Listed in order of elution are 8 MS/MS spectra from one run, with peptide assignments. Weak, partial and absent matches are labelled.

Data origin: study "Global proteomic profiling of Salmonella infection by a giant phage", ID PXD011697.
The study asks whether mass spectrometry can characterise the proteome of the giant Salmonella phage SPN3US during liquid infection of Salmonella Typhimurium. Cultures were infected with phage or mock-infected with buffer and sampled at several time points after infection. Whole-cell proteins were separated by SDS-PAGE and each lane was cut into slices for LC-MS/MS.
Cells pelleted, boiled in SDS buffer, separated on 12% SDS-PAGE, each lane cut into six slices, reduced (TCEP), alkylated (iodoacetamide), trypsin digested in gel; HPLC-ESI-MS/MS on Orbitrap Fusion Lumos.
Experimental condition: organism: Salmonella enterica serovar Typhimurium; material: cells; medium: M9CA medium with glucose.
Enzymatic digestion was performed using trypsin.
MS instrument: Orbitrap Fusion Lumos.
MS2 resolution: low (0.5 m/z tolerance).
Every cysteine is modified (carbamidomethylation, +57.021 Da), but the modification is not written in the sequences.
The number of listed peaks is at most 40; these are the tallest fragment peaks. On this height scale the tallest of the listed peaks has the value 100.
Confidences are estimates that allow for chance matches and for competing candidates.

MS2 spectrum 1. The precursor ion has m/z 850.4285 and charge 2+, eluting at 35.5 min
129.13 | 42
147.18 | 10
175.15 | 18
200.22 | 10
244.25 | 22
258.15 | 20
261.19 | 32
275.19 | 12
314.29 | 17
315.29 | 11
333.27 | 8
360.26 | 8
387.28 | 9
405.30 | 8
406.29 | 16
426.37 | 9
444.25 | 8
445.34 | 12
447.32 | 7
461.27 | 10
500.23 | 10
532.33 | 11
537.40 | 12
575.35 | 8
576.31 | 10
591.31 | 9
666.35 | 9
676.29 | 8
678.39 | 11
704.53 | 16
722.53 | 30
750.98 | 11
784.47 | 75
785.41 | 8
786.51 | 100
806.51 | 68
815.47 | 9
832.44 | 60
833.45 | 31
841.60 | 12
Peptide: AKDEADEKD(-h2o)AIATVNK, doubtful; AKDEAD(-h2o)EKDAIATVNK, doubtful; AKDEADE(-h2o)KDAIATVNK, doubtful; AKDE(-h2o)ADEKDAIATVNK, doubtful
These differ only in where the modification sits.
Observed mass: 1698.842 Da
Fragment annotation under the best match:
129.13  y1-H2O
261.19  y2
244.25  y2-NH3
841.60  parent-H2O^2
750.98  y14^2
532.33  y5
147.18  y1
461.27  y4
200.22  b2
360.26  y3

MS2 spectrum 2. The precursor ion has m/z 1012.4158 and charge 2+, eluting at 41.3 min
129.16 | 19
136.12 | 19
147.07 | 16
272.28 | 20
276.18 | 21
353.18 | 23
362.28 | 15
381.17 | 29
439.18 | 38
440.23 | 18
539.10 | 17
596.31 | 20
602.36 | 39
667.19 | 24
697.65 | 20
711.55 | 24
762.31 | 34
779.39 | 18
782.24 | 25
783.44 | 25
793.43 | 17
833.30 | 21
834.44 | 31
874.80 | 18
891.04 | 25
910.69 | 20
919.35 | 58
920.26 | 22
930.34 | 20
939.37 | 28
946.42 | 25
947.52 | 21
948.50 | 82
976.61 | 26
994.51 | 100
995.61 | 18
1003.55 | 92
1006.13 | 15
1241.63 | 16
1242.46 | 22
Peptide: ADGHGNDDHSALACYYEK isolated at M+1, confident
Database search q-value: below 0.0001
Observed mass: 2022.817 Da (M+1 peak)
Fragment annotation:
919.35  b9
602.36  y4
439.18  y3
762.31  y5
381.17  b4
976.61  y17^2
782.24  b8
946.42  y7
667.19  b7
353.18  a4
920.26  b9 iso1
276.18  y2
833.30  y6
129.16  y1-H2O
136.12  imm(Y)
793.43  y13^2
147.07  y1
1241.63  y10

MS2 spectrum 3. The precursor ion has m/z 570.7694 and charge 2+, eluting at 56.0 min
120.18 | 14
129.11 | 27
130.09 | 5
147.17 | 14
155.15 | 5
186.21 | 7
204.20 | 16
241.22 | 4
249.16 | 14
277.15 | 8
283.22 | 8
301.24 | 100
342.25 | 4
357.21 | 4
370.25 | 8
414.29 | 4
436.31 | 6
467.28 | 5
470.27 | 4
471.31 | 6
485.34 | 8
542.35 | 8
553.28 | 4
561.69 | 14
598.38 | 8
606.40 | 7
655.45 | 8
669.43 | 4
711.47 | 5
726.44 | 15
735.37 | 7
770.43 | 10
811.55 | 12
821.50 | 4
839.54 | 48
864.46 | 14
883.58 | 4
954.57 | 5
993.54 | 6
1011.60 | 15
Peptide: FEEEGIFNR, fairly confident
Observed mass: 1139.524 Da
Fragment annotation:
864.46  y7
561.69  parent-H2O^2
249.16  a2
277.15  b2
606.40  y5
735.37  y6
436.31  y3
993.54  y8

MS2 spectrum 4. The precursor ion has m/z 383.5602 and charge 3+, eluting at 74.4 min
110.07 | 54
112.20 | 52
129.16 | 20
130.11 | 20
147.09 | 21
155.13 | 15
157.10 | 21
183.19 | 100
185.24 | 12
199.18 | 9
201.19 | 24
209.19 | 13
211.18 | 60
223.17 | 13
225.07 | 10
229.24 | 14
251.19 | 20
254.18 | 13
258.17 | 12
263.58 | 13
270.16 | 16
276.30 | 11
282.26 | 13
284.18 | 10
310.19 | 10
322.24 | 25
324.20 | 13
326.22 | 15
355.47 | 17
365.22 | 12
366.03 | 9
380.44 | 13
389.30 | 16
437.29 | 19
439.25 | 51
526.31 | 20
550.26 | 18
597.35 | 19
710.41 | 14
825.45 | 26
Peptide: (+26)-IALDLAHLEK, fairly confident
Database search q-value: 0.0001
Observed mass: 1147.659 Da
Fragment annotation:
183.19  a2
211.18  b2
110.07  imm(H)
112.20  a1
439.25  b4
825.45  y7
147.09  y1
129.16  y1-H2O
526.31  y4
437.29  b8^2
597.35  y5
389.30  y3
710.41  y6
324.20  b3
258.17  y2-H2O

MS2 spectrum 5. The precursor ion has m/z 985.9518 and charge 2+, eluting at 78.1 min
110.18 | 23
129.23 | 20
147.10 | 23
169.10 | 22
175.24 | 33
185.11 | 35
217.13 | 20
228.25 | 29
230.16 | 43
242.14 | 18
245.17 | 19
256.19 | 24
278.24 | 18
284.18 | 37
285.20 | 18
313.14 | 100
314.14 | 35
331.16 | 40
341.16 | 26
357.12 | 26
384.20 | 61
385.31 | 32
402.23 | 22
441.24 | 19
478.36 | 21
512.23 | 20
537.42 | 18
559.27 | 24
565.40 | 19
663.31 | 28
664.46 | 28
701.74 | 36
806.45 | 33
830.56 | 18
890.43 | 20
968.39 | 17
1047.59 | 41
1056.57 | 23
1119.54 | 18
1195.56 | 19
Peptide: NN(deam)TAPAPWTYDNIAYMK, leaning; N(deam)NTAPAPWTYDNIAYMK, doubtful
These differ only in where the modification sits.
Observed mass: 1969.889 Da
Fragment annotation under the best match:
313.14  b3-H2O
384.20  b4-H2O
230.16  b2
331.16  b3
701.74  y11^2
147.10  y1
402.23  b4
129.23  y1-H2O
512.23  y4
441.24  y3
278.24  y2

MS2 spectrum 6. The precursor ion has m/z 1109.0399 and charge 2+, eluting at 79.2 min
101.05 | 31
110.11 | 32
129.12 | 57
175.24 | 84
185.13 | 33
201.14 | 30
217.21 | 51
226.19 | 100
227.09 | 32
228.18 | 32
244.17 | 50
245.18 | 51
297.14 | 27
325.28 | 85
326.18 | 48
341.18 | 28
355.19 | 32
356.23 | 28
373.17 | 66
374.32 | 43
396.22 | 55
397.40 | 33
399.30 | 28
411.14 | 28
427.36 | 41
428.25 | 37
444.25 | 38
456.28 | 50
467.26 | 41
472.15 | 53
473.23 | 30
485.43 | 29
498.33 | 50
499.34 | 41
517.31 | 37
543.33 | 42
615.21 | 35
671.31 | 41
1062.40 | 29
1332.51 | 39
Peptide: FPQVAATGDGPDIIFW(kyn)AHDR, doubtful
Observed mass: 2216.065 Da
Fragment annotation:
175.24  y1
373.17  b3
472.15  b4
217.21  a2
245.18  b2
498.33  y4
543.33  b5
427.36  y3
110.11  imm(H)
355.19  b3-H2O

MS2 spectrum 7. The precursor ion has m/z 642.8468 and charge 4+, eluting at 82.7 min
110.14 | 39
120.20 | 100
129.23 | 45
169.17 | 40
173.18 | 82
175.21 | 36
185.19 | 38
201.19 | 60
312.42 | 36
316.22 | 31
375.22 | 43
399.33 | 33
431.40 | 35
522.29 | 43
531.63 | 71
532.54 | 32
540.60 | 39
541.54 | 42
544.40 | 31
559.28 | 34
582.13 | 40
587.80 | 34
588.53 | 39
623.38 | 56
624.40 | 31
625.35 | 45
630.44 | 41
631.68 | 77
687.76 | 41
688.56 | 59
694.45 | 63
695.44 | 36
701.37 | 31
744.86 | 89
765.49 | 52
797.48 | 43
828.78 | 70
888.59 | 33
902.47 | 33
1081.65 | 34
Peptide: VTSLTATHISLHLLPAFAATM(ox)AER isolated at M+1, fairly confident
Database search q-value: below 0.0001
Observed mass: 2567.358 Da (M+1 peak)
Fragment annotation:
120.20  imm(F)
744.86  b14^2
173.18  a2
631.68  b12^2
828.78  b16^2
694.45  y6
201.19  b2
623.38  y5
765.49  y7
375.22  y3
522.29  y4
110.14  imm(H)
175.21  y1
695.44  y6 iso1
902.47  b17^2

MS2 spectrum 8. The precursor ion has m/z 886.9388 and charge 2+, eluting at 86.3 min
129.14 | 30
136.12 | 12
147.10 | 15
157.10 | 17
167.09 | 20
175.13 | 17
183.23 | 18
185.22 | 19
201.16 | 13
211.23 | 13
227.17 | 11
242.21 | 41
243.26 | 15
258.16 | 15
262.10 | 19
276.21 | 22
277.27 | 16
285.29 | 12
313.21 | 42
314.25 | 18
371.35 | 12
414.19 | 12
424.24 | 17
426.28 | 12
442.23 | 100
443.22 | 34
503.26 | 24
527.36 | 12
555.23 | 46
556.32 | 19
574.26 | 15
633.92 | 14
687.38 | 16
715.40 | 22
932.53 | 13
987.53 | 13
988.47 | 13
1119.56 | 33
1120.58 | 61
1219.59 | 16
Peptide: (ac)-AAGAELVGMEDLADQIK, fairly confident
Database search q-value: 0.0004
Observed mass: 1771.863 Da
Fragment annotation:
442.23  b5
555.23  b6
313.21  b4
242.21  b3 or y2-H2O
443.22  b5 iso1
1119.56  y10
129.14  y1-H2O
503.26  y4
167.09  b2-H2O
185.22  b2
424.24  b5-H2O
157.10  a2
687.38  y6
574.26  y5
147.10  y1
414.19  a5
371.35  y3-NH3
527.36  a6